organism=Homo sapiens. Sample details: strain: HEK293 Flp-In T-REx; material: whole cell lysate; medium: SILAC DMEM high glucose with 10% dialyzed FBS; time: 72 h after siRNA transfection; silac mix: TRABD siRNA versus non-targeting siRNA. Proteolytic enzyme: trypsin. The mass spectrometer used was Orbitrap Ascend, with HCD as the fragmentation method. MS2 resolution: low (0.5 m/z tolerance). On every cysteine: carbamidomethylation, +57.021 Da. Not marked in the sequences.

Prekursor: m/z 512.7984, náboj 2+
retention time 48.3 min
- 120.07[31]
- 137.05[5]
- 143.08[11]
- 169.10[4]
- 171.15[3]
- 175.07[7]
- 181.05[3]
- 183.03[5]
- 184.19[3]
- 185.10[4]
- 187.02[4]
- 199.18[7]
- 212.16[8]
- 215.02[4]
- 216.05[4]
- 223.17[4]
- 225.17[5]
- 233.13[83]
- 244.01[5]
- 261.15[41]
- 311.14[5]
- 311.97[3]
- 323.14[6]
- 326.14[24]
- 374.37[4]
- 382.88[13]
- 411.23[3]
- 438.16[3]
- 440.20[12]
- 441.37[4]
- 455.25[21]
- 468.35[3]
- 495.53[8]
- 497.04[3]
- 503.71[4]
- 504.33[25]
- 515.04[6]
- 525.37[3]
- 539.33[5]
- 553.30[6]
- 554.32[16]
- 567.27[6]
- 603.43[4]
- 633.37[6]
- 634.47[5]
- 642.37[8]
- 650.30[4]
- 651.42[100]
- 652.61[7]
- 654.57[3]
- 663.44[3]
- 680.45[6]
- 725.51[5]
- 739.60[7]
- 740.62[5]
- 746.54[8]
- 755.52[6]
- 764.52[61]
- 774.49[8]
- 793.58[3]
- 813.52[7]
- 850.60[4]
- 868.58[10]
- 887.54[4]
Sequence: FILPVNEGK[Label:13C(6)15N(2)] [99%]
Mods: a heavy SILAC label on K9; Molecular formula: C42[13C]6H77N9[15N]2O13; Calculated monoisotopic mass: 1023.5844 Da; Intensity explained: 56%; Bonds covered: 5 of 8; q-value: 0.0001; Protein match: Ribosome maturation protein SBDS (SBDS, Q9Y3A5); Protein positions: 176-184; Precursor neutral mass: 1023.582 Da; Stretches of unproven order: F1-I2, N6-E7, G8-K9
Assignments:
m/z 212.16: y2
m/z 233.13: a2
m/z 261.15: b2
m/z 326.14: y6++
m/z 382.88: y7++
m/z 455.25: y4
m/z 554.32: y5
m/z 633.37: y6-H2O
m/z 651.42: y6
m/z 652.61: y6 M+1
m/z 746.54: y7-H2O
m/z 764.52: y7
m/z 813.52: b7